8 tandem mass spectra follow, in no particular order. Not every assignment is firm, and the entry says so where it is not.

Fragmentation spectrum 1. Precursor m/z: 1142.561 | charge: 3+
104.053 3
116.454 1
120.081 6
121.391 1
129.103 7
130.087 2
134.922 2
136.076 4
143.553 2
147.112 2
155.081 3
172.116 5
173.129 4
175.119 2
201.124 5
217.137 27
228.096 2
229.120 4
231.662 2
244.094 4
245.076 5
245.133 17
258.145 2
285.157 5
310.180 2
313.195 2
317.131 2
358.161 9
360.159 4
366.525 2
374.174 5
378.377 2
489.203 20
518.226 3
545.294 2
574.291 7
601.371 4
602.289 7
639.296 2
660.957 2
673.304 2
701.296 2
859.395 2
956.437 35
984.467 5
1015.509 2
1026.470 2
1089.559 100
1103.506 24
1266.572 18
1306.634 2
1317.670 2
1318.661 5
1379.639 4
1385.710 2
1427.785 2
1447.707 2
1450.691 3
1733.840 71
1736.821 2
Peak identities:
| m/z | ion |
|---|---|
| 120.081 | imm F |
| 129.103 | y1-18 |
| 130.087 | y1-17 |
| 136.076 | imm Y |
| 147.112 | y1 |
| 244.094 | internal ADG |
| 258.145 | y2-18 |
| 285.157 | internal LGN |
| 317.131 | internal C[+71.0371]AA |
| 518.226 | internal PGYAE |
| 639.296 | y5 |
| 859.395 | y7 |
| 956.437 | y8 |
| 1103.506 | y9 |
| 1266.572 | y10 |
| 1379.639 | y11 |
| 1450.691 | y12 |
Ranking:
1. KLGNILFADGINESGLSC[+71.0371]AALYFPGYAEYEK picked at isotope +1, less likely, 35%
2. KLGN[+0.9840]ILFADGINESGLSC[+71.0371]AALYFPGYAEYEK, less likely, 30%
3. KLGNILFADGIN[+0.9840]ESGLSC[+71.0371]AALYFPGYAEYEK, less likely, 25%

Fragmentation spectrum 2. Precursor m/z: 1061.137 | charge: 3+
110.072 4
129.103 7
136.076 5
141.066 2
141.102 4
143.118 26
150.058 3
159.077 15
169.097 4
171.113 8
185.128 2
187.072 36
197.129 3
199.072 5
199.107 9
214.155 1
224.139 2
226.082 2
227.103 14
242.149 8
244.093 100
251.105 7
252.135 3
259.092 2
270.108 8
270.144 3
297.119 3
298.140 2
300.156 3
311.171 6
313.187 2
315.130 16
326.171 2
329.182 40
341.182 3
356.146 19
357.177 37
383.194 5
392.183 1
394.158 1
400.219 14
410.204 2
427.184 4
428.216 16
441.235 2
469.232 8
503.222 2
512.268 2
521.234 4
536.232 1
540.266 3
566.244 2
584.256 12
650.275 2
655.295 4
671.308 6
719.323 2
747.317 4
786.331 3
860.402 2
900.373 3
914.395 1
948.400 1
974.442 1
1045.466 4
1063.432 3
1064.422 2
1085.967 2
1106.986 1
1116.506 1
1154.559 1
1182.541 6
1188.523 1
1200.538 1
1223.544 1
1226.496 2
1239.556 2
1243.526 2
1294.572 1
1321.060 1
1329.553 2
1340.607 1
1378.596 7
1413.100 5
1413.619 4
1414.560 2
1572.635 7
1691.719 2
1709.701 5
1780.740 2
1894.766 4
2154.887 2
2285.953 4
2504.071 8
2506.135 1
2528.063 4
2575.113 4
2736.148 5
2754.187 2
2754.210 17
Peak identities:
| m/z | ion |
|---|---|
| 110.072 | imm H |
| 136.076 | imm Y |
| 141.102 | internal AP-28 |
| 143.118 | internal GI-28 |
| 150.058 | y1 |
| 159.077 | a2 |
| 169.097 | internal AP |
| 171.113 | internal GI |
| 185.128 | internal IA |
| 187.072 | b2 |
| 199.107 | internal PE-28 |
| 226.082 | b3-18 |
| 227.103 | internal PE |
| 242.149 | internal AGI |
| 244.093 | b3 |
| 251.105 | y2 |
| 259.092 | internal EE |
| 298.140 | internal APE |
| 313.187 | internal AGIA |
| 329.182 | a4 |
| 356.146 | internal PEE |
| 357.177 | b4 |
| 392.183 | internal IDY |
| 394.158 | internal YET |
| 400.219 | a5 |
| 410.204 | b5-18 |
| 427.184 | internal APEE |
| 428.216 | b5 |
| 521.234 | internal YNDK |
| 536.232 | internal DKYE |
| 584.256 | internal PEEID |
| 671.308 | y5 |
| 747.317 | internal PEEIDY |
| 786.331 | y6 |
| 900.373 | y7 |
| 1063.432 | y8 |
| 1085.967 | y18^2+ |
| 1226.496 | y9 |
| 1413.100 | y24^2+ |
| 1414.560 | y11 |
| 1572.635 | y13 |
| 1691.719 | y14-18 |
| 1709.701 | y14 |
| 1780.740 | y15 |
| 1894.766 | y16 |
| 2285.953 | y19 |
| 2528.063 | y21 |
| 2736.148 | y23-18 |
| 2754.187 | y23 |
Ranking:
1. DAGIAPEEIDYINAHGTSTYYNDKYETM, almost certain, 99%
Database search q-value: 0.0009

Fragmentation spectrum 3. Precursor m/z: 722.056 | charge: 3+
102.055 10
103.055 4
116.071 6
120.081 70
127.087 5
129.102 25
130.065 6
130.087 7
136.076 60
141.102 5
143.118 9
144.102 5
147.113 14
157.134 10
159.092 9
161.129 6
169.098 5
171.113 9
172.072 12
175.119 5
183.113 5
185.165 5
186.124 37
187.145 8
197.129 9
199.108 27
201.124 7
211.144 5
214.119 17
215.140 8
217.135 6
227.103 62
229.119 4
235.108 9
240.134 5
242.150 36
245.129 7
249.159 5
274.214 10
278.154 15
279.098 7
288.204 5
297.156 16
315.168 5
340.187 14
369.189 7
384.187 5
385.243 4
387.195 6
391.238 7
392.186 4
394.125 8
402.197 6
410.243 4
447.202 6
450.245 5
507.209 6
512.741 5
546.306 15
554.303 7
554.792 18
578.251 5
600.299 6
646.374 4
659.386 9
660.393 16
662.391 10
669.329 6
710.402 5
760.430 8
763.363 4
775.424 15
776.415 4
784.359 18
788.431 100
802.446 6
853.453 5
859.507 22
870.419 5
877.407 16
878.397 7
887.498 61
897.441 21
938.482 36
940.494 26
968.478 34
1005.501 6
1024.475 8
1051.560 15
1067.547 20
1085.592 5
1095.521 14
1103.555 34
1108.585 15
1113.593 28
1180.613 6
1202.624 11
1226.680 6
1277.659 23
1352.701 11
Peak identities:
| m/z | ion |
|---|---|
| 102.055 | imm E |
| 120.081 | imm F |
| 127.087 | b2-17^2+ |
| 129.102 | y1-18 |
| 130.087 | y1-17 |
| 136.076 | imm Y |
| 147.113 | y1 |
| 340.187 | internal PEI |
| 385.243 | y3-18 |
| 546.306 | b4 |
| 659.386 | b5 |
| 660.393 | y6 |
| 760.430 | a6 |
| 775.424 | y7 |
| 788.431 | b6 |
| 859.507 | a7 |
| 887.498 | b7 |
| 938.482 | y8 |
| 1051.560 | y9 |
| 1085.592 | a9 |
| 1113.593 | b9 |
| 1180.613 | y10 |
| 1226.680 | b10 |
| 1277.659 | y11 |
Ranking:
1. RLFEIEVPEIYDGTVE[Methyl]LK, more likely than not, 70%
2. anything else, less likely, 30%

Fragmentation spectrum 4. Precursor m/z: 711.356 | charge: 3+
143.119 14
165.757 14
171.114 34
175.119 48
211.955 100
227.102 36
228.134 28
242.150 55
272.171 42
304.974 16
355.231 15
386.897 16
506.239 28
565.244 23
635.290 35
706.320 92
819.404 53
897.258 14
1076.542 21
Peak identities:
| m/z | ion |
|---|---|
| 143.119 | a2 |
| 171.114 | b2 |
| 175.119 | y1 |
| 242.150 | b3 |
| 355.231 | b4 |
| 506.239 | y4 |
| 635.290 | y5 |
| 706.320 | y6 |
| 819.404 | y7 |
| 1076.542 | y10 |
Ranking:
1. VAAISAADEEVGSLIAEAMER, highly likely, 90%
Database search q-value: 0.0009

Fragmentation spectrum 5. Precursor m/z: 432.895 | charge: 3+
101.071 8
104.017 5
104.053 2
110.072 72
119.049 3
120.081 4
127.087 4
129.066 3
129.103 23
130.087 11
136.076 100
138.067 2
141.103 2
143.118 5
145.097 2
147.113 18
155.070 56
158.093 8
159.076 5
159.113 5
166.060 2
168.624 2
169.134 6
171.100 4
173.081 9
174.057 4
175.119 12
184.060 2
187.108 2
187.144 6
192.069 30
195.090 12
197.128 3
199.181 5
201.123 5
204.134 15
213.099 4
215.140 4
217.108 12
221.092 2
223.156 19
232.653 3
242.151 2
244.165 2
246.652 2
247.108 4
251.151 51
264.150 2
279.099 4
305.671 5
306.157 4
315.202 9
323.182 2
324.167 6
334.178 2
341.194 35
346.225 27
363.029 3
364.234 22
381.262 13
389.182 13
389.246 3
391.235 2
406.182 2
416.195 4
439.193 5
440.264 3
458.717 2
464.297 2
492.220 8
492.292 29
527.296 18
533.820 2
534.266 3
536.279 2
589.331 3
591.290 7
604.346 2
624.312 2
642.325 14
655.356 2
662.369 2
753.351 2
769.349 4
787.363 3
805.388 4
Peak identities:
| m/z | ion |
|---|---|
| 101.071 | imm Q |
| 110.072 | imm H |
| 129.103 | y1-18 |
| 130.087 | y1-17 |
| 136.076 | imm Y |
| 147.113 | y1 |
| 171.100 | y3^2+ |
| 187.108 | y2-17 |
| 195.090 | internal HG |
| 204.134 | y2 |
| 223.156 | a2 |
| 242.151 | internal LQ |
| 246.652 | b4^2+ |
| 251.151 | b2 |
| 264.150 | y5^2+ |
| 279.099 | internal YD |
| 323.182 | y3-18 |
| 324.167 | y3-17 |
| 341.194 | y3 |
| 346.225 | b3-18 |
| 364.234 | b3 |
| 439.193 | internal DSVH |
| 440.264 | y4 |
| 458.717 | y8-17^2+ |
| 464.297 | a4 |
| 492.292 | b4 |
| 527.296 | y5 |
| 624.312 | y6-18 |
| 642.325 | y6 |
| 655.356 | b5 |
| 753.351 | b6-17 |
| 787.363 | y7-18 |
| 805.388 | y7 |
Ranking:
1. HLLQYDSVHGK, almost certain, 99%
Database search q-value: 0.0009

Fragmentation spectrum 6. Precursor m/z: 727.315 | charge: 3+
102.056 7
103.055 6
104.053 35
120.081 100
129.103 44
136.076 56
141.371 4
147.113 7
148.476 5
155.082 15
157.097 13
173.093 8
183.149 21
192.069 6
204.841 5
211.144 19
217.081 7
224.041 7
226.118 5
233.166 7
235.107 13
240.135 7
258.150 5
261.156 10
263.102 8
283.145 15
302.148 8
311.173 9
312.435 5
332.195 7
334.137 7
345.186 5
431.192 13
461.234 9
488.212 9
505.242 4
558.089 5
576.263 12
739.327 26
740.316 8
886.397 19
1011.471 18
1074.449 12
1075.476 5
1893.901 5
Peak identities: nothing assigned
Ranking: not identified

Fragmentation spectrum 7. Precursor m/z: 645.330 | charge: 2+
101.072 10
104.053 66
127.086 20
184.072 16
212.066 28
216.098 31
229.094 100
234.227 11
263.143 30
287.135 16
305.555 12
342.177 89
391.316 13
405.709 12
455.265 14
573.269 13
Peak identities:
| m/z | ion |
|---|---|
| 101.072 | imm Q |
| 104.053 | imm M |
| 212.066 | b2-17 |
| 216.098 | internal SQ |
| 229.094 | b2 |
| 263.143 | y2 |
| 287.135 | internal SQA |
| 342.177 | b3 |
| 455.265 | b4 |
Ranking:
1. NNILSQASQAML, highly likely, 85%
2. anything else, less likely, 15%
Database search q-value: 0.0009

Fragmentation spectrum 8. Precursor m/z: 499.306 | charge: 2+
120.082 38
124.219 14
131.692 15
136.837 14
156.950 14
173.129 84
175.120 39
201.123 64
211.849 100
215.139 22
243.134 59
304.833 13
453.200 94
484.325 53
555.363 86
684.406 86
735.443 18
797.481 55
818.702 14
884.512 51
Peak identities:
| m/z | ion |
|---|---|
| 173.129 | a2 |
| 175.120 | y1 |
| 201.123 | b2 |
| 215.139 | internal LE-28 |
| 243.134 | internal LE |
| 484.325 | y4 |
| 555.363 | y5 |
| 684.406 | y6 |
| 797.481 | y7 |
| 884.512 | y8 |
Ranking:
1. LSLEAPVLR, almost certain, 99%
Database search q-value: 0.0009

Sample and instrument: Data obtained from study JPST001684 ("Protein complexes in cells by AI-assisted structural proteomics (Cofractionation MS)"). Source species: Bacillus subtilis subsp. subtilis str. 168. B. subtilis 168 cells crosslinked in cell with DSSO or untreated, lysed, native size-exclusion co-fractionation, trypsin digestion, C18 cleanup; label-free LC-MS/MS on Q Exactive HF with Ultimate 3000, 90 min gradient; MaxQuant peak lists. Cleaved with trypsin.